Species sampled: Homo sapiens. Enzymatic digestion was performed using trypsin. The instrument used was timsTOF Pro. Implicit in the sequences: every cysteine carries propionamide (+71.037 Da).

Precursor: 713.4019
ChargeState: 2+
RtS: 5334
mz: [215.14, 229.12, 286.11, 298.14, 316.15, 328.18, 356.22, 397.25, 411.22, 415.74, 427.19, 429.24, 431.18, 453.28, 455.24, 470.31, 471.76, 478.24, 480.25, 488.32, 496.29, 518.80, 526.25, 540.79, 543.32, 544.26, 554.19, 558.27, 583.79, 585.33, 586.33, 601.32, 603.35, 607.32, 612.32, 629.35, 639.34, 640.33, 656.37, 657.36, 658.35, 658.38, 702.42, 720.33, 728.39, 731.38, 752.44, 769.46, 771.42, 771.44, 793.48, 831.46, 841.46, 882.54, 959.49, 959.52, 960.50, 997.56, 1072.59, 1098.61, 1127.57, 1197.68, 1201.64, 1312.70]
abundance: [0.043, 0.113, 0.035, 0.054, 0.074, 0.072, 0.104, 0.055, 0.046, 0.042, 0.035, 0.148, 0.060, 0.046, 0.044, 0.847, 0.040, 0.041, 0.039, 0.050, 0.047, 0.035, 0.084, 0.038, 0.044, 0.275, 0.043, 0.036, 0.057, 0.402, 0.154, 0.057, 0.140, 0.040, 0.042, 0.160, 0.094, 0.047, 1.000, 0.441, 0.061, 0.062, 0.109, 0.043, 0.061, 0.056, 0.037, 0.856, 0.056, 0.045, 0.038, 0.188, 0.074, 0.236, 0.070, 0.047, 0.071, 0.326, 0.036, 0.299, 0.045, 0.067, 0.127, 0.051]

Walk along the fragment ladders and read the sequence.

The precursor at m/z 713.4019 with charge 2+ has a neutral mass of 1424.789 Da.

y series, C-terminal end first, starting from the mass of water plus a proton (19.018):
y? 470.31: +451.29 = a stretch of undetermined residues
y? 585.33: +115.02 = D
y? 656.37: +71.04 = A
y? 769.46: +113.09 = L/I
y? 882.54: +113.08 = L/I
y? 997.56: +115.02 = D
y? 1098.61: +101.05 = T
y? 1197.68: +99.07 = V
y? 1312.70: +115.02 = D
Interval from the last y ion to the full peptide (MH+): 113.10 = L/I

Reading from the N-terminal end, the b series starts at a proton (1.007):
b? 328.18: +327.17 = a stretch of undetermined residues
b? 429.24: +101.06 = T
b? 544.26: +115.02 = D
b? 841.46: +297.20 = a stretch of undetermined residues

Reading, N- to C-terminus: LDVTDLLAD[451.29] (unresolved stretches are given as masses). Any L could be I.

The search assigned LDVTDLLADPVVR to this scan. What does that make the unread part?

451.29 Da is PVVR, whose residues add up to 451.291.
Whole peptide: calculated 1424.787 Da, measured 1424.789.

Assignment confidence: firm, 99%
Interpreted peaks: internal DVT-H2O 298.14, internal DVT 316.15, b3+ 328.18, b4-H2O+ 411.22, b4+ 429.24, internal DVTD 431.18, y4-NH3+ 453.28, y4+ 470.31, b5-H2O+ 526.25, b5+ 544.26, y5+ 585.33, b6-H2O+ 639.34, y6+ 656.37, y7-NH3+ 752.44, y7+ 769.46, b8+ 841.46, y8+ 882.54, y9+ 997.56, y10+ 1098.61, y11+ 1197.68, y12+ 1312.70